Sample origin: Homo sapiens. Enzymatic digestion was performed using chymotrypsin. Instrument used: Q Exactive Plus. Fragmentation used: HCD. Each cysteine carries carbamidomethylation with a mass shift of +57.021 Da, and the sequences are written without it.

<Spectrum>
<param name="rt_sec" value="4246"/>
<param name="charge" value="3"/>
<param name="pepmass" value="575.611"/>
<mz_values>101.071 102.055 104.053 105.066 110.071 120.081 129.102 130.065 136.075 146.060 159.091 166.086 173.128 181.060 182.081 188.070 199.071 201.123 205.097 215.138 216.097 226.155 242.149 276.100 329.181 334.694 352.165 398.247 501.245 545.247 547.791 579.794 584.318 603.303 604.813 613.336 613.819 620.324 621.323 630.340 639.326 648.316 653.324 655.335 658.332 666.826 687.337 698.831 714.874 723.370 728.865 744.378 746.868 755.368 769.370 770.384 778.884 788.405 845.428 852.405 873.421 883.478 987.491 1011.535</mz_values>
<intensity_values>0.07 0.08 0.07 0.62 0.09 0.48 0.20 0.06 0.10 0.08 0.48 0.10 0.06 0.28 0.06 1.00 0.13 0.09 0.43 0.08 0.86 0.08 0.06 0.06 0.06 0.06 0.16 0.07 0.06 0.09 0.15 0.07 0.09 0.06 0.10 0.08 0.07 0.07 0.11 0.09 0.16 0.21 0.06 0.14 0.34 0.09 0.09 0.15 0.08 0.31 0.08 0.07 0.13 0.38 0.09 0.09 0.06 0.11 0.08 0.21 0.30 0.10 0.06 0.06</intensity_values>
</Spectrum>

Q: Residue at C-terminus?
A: That is tryptophan (W).

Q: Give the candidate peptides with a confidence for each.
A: SQLQRMEPKQM[+15.9949]FW, probability 0.99

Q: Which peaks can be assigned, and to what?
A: y1 = 205.097, y2 = 352.165, y6 = 852.405, y10 2+ = 698.831, b2 = 216.097, b3 = 329.181, b5 = 613.336, b6 = 744.378, b7 = 873.421, b10 2+ = 613.819, b11 2+ = 687.337, y6-CH4SO = 788.405, y10-CH4SO 2+ = 666.826, b2-NH3 = 199.071, b10-H2O 2+ = 604.813, a7 = 845.428, PK internal = 226.155, QL internal = 242.149, QM[+15.9949] internal = 276.100, LQR internal = 398.247, PKQM[+15.9949] internal = 501.245, QRME internal = 545.247, PKQM[+15.9949]F internal = 648.316, imm Q = 101.071, imm E = 102.055, imm M = 104.053, imm F = 120.081, imm W = 159.091

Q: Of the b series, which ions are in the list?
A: b2, b3, b5, b6, b7, b10 and b11.